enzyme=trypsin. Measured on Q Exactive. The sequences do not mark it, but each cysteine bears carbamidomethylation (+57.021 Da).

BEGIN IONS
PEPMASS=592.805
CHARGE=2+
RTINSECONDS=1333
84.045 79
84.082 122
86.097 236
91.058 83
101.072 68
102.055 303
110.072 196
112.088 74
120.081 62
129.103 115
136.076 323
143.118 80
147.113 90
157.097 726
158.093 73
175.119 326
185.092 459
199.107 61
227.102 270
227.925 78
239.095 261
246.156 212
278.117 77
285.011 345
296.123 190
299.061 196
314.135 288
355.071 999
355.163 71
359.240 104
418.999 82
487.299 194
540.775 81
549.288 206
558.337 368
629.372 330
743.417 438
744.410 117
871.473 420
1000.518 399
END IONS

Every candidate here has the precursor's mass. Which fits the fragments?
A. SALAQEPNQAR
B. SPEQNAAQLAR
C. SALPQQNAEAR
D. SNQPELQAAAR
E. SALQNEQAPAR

Answer: B, SPEQNAAQLAR. Tally of matched b and y ions: 3 for A, 12 for B, 3 for C, 4 for D and 3 for E.

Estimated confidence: near certain
Peak assignments: 175.119 y1, 246.156 y2, 359.240 y3, 487.299 y4, 558.337 y5, 629.372 y6, 743.417 y7, 871.473 y8, 1000.518 y9, 549.288 y10^2+, 185.092 b2, 314.135 b3, 158.093 y1-NH3, 540.775 y10-NH3^2+, 296.123 b3-H2O, 157.097 a2, 199.107 PE-CO internal, 227.102 PE internal, 355.163 PEQ internal, 84.045 imm. E-H2O, 86.097 imm. L/I, 101.072 imm. Q, 102.055 imm. E, 112.088 imm. R-NH3